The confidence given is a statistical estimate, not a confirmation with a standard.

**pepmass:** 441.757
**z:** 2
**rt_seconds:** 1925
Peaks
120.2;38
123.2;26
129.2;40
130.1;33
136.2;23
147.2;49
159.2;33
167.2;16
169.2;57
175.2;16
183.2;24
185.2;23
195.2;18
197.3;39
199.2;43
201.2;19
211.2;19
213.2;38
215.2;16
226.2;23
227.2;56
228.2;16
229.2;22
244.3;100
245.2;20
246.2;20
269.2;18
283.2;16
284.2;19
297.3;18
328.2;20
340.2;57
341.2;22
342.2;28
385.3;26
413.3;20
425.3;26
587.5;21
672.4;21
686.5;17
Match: LPELWPK (confidence 95%)
Molecular formula: C44H67N9O10
Monoisotopic mass: 881.5011 Da
Share of listed intensity explained: 36%
Bond coverage: 5 of 6
Source protein: GTP cyclohydrolase 1 (LOC552075, A0A7M7RCS3)
Residues: 211-217
Species: Apis mellifera
Order not shown by the fragments: L4-W5
What each peak is:
y1-H2O+: 129.2
y1+: 147.2
immonium W: 159.2
a2+: 183.2
b2+: 211.2
y2-H2O+: 226.2
y2+: 244.3
b3+: 340.2
y6++: 385.3
y3-NH3+: 413.3
y5+: 672.4

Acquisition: The sample was taken from Apis mellifera. Sample conditions: material: hemocytes; extract: cell-surface tryptic shaving peptides. Protein cleavage by trypsin. The measurements used Orbitrap Exploris 240 as the mass spectrometer and HCD for fragmentation. Fragment masses are of low resolution, good to about 0.5 m/z.